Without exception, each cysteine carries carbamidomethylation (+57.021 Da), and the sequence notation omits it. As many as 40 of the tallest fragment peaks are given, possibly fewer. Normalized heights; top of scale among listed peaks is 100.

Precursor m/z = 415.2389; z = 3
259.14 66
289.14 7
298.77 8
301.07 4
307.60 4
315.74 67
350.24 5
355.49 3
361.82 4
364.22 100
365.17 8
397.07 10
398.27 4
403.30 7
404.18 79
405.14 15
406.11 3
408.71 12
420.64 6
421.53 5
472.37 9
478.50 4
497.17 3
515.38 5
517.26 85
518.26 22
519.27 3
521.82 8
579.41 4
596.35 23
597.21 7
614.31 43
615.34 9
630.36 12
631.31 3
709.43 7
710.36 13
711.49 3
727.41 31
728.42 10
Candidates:
  SNVLTVILDNR (confident, 99%)
Modifications: none | Chemical formula: C53H94N16O18 | Matched intensity: 87% | Cleavages seen: 7 of 10 | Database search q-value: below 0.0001 | Neutral mass: 1242.695 Da | Residues whose order the peaks leave open: S1-N2, L4-T5, N10-R11
Marked peaks: 259.14: y4++, 289.14: y2, 301.07: b3, 315.74: y5++, 364.22: b7++, 404.18: y3, 405.14: y3 iso1, 472.37: y8++, 515.38: b5, 517.26: y4, 518.26: y4 iso1, 521.82: y9++, 596.35: b6-H2O, 597.21: b6-H2O iso1, 614.31: b6, 615.34: b6 iso1, 630.36: y5, 631.31: y5 iso1, 709.43: b7-H2O, 710.36: b7-NH3, 711.49: b7-NH3 iso1, 727.41: b7, 728.42: b7 iso1

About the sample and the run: Sample species: Eubacterium limosum. Experimental condition: strain: ATCC 8486; genome: CP019962.1; material: cells; treatment: gamma-butyrobetaine as growth substrate; dose: 50 mM; medium: defined anaerobic low salt medium. Peptides were produced with trypsin as the protease. Recorded on Orbitrap Fusion. Fragments were measured at unit resolution, so match them within 0.5 m/z.